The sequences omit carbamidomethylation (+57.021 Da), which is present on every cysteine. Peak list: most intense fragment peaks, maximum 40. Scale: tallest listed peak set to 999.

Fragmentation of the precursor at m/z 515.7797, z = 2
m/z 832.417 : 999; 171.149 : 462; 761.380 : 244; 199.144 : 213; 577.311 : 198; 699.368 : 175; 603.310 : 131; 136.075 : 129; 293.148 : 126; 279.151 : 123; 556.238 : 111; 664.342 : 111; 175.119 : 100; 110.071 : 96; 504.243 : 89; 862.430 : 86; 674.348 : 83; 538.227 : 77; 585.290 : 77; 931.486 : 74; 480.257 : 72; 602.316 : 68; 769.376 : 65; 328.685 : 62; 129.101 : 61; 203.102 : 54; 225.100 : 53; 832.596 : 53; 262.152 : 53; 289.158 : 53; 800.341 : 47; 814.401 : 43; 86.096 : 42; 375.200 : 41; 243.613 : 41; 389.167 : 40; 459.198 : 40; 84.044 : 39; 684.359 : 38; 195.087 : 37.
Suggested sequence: VVASAVEAER (almost certain)
PTMs: none | Elemental formula: C43H75N13O16 | Calculated mass: 1029.5455 Da | Error: -0.6 ppm | Explained intensity: 54% | Bond coverage: 8 of 9 | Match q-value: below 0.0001
Fragment annotation:
- y1, 175.119
- y3, 375.200
- y4, 504.243
- y5, 603.310
- y6, 674.348
- y7, 761.380
- y8, 832.417
- y9, 931.486
- b2, 199.144
- y8-H2O, 814.401
- a2, 171.149
- Imm-E-H2O, 84.044
Probably mixed in: HGHGPVVYPTEAGPK, 3+, precursor 515.93. Ions: b2 195.087, b4 389.167, b6 585.290, y6 602.316, b7 684.359, y7 699.368, y8 862.430

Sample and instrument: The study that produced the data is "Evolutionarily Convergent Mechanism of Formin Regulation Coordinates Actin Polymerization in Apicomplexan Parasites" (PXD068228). This sample is of Toxoplasma gondii ME49 origin. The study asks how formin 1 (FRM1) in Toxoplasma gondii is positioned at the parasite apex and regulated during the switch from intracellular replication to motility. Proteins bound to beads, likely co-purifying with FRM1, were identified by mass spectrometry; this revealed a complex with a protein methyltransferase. The sample: strain: ME49; extract: in-gel tryptic digest. The proteins had been digested by trypsin. Acquisition instrument: Orbitrap Eclipse.